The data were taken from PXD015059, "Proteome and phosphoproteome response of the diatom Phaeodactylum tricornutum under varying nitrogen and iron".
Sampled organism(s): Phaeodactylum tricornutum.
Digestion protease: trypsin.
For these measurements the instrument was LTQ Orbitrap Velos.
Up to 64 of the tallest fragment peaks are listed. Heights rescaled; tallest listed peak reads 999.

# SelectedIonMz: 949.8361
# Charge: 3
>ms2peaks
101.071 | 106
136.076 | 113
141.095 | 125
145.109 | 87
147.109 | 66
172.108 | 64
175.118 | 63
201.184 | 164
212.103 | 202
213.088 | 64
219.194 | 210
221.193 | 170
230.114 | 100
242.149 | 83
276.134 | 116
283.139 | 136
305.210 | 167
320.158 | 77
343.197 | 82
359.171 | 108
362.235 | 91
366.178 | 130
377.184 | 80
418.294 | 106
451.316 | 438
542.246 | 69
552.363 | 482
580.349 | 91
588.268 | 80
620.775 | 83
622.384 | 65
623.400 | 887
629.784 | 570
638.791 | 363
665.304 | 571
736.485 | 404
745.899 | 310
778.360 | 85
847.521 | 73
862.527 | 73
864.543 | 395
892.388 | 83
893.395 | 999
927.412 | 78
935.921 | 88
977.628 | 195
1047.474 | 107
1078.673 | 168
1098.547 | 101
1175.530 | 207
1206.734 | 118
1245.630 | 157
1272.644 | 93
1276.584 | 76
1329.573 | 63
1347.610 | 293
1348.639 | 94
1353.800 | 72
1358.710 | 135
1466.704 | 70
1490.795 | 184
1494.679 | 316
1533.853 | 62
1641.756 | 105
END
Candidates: not identified